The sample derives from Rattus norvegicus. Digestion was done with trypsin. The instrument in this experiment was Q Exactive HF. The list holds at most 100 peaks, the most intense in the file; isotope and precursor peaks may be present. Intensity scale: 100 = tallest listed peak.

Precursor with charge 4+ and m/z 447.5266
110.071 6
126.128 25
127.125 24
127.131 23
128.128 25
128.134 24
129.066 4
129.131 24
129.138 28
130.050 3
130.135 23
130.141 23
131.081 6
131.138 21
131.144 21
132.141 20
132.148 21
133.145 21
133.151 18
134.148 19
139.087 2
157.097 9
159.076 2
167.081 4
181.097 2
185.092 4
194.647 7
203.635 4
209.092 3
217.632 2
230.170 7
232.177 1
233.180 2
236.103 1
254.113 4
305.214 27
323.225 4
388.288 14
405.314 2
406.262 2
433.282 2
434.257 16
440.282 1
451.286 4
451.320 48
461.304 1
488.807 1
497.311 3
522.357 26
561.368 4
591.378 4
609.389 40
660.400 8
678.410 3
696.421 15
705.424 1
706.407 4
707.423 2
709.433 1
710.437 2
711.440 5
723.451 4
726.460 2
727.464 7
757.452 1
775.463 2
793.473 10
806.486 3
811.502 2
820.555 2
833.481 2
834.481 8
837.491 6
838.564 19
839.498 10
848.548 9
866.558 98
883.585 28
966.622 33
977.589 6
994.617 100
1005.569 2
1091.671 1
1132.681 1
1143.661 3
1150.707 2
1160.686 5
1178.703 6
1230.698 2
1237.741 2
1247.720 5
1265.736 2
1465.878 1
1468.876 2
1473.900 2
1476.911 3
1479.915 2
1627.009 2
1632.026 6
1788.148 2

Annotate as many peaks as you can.
- 126.128: reporter ion
- 127.125: reporter ion
- 127.131: reporter ion
- 128.128: reporter ion
- 128.134: reporter ion
- 129.131: reporter ion
- 129.138: reporter ion
- 130.135: reporter ion
- 130.141: reporter ion
- 131.081: int. SA-CO
- 131.138: reporter ion
- 131.144: reporter ion
- 132.141: reporter ion
- 132.148: reporter ion
- 133.145: reporter ion
- 133.151: reporter ion
- 134.148: reporter ion
- 157.097: int. PS-CO
- 159.076: int. SA
- 167.081: int. PS-H2O
- 185.092: int. PS
- 305.214: intact tag
- 406.262: a1
- 434.257: b1
- 451.320: y1
- 488.807: b3-H2O 2+
- 522.357: y2
- 561.368: int. K[+304.2071]Q
- 591.378: y3-H2O
- 609.389: y3
- 678.410: y4-H2O
- 696.421: y4
- 775.463: y5-H2O
- 793.473: y5
- 838.564: a2
- 848.548: b2-H2O
- 866.558: b2
- 966.622: a3
- 977.589: b3-NH3
- 994.617: b3
- 1091.671: b4
- 1150.707: a5
- 1160.686: b5-H2O
- 1178.703: b5
- 1237.741: a6
- 1247.720: b6-H2O
- 1265.736: b6

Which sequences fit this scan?
1) [+304.2071]-EK[+304.2071]QPSSAK[+304.2071] [0.99]

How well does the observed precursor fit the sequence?
The expected m/z is 447.5265, making the error +0.1 ppm.

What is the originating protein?
Neurexin-1 (Nrxn1, Q63372), residues 1508 to 1515; number of other genes with the same peptide: 1.